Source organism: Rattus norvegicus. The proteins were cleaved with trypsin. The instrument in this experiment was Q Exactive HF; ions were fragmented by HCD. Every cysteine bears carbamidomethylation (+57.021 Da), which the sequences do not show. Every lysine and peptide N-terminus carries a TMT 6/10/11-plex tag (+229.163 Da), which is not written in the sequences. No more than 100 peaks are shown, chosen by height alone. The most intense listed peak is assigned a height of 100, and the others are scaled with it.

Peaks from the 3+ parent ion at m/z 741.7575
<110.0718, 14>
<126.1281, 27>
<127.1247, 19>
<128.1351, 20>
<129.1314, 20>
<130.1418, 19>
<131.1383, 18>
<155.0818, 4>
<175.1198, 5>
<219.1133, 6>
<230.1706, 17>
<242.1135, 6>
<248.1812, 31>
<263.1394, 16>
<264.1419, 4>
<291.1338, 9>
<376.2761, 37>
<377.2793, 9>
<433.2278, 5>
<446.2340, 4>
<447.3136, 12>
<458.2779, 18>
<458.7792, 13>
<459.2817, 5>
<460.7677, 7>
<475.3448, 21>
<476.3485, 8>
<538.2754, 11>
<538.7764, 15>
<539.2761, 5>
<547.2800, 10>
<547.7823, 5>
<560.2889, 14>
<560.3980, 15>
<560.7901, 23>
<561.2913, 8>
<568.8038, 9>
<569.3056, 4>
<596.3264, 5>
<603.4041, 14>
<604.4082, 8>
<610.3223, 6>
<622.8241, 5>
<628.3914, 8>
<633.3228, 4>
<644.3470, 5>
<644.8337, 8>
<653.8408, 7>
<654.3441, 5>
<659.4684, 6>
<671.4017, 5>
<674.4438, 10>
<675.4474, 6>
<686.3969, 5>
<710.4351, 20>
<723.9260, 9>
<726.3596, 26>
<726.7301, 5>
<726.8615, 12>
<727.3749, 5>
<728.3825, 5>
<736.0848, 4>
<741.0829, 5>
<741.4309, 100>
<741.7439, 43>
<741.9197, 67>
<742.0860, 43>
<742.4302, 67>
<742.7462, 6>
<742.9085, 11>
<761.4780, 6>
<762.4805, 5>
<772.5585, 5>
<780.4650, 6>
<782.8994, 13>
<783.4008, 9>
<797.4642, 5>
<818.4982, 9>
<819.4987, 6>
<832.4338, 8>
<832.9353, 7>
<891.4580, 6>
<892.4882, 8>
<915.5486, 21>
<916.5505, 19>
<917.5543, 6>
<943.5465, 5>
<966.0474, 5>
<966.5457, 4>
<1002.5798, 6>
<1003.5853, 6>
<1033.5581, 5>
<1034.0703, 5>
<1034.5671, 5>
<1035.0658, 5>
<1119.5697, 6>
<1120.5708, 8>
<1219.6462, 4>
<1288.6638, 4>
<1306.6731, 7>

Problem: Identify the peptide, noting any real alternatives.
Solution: W(+31.99)KDTDEADLVLAK
Reliability: 0.90

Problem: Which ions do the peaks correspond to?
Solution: 376.2761 (y1), 126.1281 (reporter), 726.3596 (b8(2+)), 129.1314 (reporter), 128.1351 (reporter), 127.1247 (reporter), 130.1418 (reporter), 131.1383 (reporter), 230.1706 (tag ion), 560.3980 (y3), 560.2889 (b5-NH3(2+)), 782.8994 (b9(2+)), 726.8615 (b8(2+) iso1), 447.3136 (y2), 377.2793 (y1 iso1), 783.4008 (b9(2+) iso1), 568.8038 (b5(2+)), 832.4338 (b10(2+)), 1120.5708 (b5-NH3 iso1), 832.9353 (b10(2+) iso1), 460.7677 (b3(2+)), 659.4684 (y4), 1119.5697 (b5-NH3), 772.5585 (y5), 569.3056 (b5(2+) iso1), 633.3228 (b6(2+))

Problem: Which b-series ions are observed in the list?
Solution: b3, b5, b6, b8, b9 and b10.

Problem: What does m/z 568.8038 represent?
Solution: At m/z 568.8038: b5(2+), corresponding to the first 5 residues (WKDTD), charge 2+.

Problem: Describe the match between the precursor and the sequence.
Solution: The m/z calculates to 741.7540, so the error is +4.7 ppm.

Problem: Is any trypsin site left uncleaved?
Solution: The number of missed sites is 1: after K2.